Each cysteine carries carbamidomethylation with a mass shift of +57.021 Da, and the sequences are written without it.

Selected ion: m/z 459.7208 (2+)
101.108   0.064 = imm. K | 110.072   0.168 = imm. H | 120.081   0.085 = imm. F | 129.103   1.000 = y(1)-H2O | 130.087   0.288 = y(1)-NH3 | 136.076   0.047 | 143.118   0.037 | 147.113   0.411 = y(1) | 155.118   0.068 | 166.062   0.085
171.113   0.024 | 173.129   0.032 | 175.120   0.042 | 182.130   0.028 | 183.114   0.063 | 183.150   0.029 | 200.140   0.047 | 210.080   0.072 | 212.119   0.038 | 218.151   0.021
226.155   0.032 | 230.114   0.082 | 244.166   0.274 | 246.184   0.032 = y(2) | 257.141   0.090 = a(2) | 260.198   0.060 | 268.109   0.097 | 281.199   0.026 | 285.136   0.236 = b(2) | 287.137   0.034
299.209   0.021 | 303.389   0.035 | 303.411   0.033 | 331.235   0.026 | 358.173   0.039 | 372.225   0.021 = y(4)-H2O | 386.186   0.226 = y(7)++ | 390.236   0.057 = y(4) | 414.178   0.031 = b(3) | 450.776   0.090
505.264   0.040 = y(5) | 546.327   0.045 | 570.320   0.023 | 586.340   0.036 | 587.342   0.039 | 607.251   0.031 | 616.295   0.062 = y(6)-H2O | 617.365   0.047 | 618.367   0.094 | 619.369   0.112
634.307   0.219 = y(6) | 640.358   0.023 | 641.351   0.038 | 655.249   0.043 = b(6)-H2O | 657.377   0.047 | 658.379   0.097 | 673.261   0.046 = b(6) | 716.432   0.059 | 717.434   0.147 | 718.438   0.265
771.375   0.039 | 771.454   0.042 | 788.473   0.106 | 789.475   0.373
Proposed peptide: FHEDGSVK
Match probability: 0.99
PTMs: none | Chemical formula: C40H59N11O14 | Calculated mass: 917.4243 Da | Precursor mass error: +3.0 ppm | Matched intensity: 50% | Backbone bonds with an ion: 6 of 7 | Measured neutral mass: 917.427 Da | Residues the ladder does not order: G5-S6

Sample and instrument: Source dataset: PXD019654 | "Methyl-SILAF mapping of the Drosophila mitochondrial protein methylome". The specimen is from Drosophila melanogaster. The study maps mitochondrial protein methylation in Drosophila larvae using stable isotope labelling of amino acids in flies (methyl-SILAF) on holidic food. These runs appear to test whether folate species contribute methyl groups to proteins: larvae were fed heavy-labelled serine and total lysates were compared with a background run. Proteolysis was carried out with trypsin. Note that fragmentation was by HCD.